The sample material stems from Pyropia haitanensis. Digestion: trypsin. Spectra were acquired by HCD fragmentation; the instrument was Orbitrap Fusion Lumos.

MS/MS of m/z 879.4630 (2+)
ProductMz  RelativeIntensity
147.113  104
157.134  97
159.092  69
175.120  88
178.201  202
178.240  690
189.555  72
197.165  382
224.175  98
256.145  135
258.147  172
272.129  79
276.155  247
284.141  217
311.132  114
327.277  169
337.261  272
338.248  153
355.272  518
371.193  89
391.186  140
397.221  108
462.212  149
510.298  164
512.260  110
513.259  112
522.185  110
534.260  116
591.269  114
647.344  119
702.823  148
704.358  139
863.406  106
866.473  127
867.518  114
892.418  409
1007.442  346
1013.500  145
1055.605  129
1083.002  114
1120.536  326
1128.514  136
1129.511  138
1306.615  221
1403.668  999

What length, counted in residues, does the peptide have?
It contains 15 residues.

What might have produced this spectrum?
KLLPWLDGMLEADEK [very strong]

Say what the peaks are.
147.113 y1, 159.092 W immonium, 224.175 b2-H2O, 256.145 internal PW-CO, 258.147 y2-H2O, 276.155 y2, 284.141 internal PW, 327.277 a3, 337.261 b3-H2O, 338.248 b3-NH3, 355.272 b3, 391.186 y3, 462.212 y4, 591.269 y5, 704.358 y6, 892.418 y8, 1007.442 y9, 1120.536 y10, 1306.615 y11, 1403.668 y12

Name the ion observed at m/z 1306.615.
That's y11 at m/z 1306.615, in other words the last 11 residues (WLDGMLEADEK), charge 1+.

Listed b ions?
b3.